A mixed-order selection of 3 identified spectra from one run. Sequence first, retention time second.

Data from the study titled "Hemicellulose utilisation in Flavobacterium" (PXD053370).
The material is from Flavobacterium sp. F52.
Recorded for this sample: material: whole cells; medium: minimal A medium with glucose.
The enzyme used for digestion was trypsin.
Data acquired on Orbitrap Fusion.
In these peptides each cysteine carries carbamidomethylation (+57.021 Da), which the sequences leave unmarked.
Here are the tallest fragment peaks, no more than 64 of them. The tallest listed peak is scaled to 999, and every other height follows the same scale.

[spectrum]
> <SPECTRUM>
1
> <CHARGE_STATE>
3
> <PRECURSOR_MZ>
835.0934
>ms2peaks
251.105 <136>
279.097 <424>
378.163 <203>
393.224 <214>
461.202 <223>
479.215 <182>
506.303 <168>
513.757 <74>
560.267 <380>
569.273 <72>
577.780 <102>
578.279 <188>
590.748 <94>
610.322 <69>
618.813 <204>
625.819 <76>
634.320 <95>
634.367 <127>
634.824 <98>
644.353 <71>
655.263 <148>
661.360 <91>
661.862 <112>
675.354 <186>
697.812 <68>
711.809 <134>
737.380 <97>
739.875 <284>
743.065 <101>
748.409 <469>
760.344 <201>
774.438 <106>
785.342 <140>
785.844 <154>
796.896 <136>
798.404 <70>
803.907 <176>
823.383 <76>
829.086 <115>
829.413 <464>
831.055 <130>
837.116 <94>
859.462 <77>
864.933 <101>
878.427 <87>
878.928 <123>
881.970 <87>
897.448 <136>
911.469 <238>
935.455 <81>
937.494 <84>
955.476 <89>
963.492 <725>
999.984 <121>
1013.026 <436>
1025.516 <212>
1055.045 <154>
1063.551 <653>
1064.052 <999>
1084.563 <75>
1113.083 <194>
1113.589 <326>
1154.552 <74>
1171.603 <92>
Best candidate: YN[+0.9840]VTVYRPELIENYNQIFAR
Est. probability: 0.95
Other contenders: nothing close
Peaks accounted for:
ion	m/z
a2	251.105
b2	279.097
b3	378.163
y3	393.224
b4-H2O	461.202
b4	479.215
y4	506.303
b5-H2O	560.267
y9-NH3++	569.273
y9++	577.780
b5	578.279
b10++	618.813
y10++	634.320
y5	634.367
y10++ M+1	634.824
b11++	675.354
b12++	739.875
y6	748.409
b13++	796.896
y13++	803.907
parent-H2O+++	829.086
parent-NH3+++	829.413
b14++	878.427
b14++ M+1	878.928
y14++	881.970
b7	897.448
y7	911.469
b15++	935.455
y15++	963.492
y16++	1013.026
y8	1025.516
y17-NH3++	1055.045
y17++	1063.551
y17++ M+1	1064.052
y18++	1113.083
y18++ M+1	1113.589
y9	1154.552
Retention time: 41.1 min

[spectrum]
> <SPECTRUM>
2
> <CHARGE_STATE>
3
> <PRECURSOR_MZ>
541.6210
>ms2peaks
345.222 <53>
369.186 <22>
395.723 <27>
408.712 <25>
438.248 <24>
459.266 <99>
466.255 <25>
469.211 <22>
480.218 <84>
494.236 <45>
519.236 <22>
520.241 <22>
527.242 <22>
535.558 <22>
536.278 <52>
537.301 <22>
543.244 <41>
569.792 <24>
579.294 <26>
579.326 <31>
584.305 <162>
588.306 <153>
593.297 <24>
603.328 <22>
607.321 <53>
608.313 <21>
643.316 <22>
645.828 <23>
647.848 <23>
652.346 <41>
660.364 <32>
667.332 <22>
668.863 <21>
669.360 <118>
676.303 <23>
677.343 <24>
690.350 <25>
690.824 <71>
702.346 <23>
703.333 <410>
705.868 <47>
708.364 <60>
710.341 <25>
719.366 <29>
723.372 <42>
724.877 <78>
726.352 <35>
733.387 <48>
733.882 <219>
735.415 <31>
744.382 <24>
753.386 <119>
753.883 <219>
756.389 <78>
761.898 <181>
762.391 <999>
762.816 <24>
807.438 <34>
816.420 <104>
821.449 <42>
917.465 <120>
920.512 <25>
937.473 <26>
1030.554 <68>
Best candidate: VGEGIHLTLN[+0.9840]ENAVR
Est. probability: 0.99
Other contenders: nothing close
Peaks accounted for:
ion	m/z
y3	345.222
y7++	408.712
y4	459.266
y10++	584.305
y5	588.306
b6	593.297
y12-H2O++	660.364
y12++	669.360
y6	703.333
b14++	724.877
y13++	733.882
y14-H2O++	753.386
y14-NH3++	753.883
y14++	762.391
b8	807.438
y7	816.420
y8	917.465
b9	920.512
y9	1030.554
Retention time: 30.8 min

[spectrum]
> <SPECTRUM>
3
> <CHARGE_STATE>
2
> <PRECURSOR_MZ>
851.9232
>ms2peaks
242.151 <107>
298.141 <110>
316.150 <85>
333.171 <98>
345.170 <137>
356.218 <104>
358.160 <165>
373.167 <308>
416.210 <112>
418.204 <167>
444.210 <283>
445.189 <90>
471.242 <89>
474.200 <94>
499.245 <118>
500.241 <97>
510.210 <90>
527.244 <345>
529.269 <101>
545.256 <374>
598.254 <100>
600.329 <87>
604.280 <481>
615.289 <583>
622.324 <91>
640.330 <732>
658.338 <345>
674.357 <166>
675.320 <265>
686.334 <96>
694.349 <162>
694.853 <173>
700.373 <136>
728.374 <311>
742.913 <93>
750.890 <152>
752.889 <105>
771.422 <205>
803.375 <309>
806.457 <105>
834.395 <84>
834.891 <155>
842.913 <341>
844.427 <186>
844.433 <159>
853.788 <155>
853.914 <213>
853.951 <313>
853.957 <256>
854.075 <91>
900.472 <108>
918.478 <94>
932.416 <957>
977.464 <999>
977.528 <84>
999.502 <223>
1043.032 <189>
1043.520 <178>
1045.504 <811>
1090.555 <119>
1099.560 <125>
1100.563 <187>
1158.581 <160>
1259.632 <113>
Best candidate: N[+0.9840]SLQTIIEQAWENR
Est. probability: 0.99
Other contenders: nothing close
Peaks accounted for:
ion	m/z
int. LQ	242.151
b3-H2O	298.141
b3	316.150
int. IIE	356.218
a4	416.210
y3	418.204
b4	444.210
b5-H2O	527.244
b5	545.256
y4	604.280
b6-H2O	640.330
b6	658.338
y5	675.320
y11++	694.349
y11++ M+1	694.853
y12++	750.890
b7	771.422
y6	803.375
parent-H2O++	842.913
b8	900.472
y7	932.416
y8	1045.504
b10	1099.560
y9	1158.581
y10	1259.632
Retention time: 45.5 min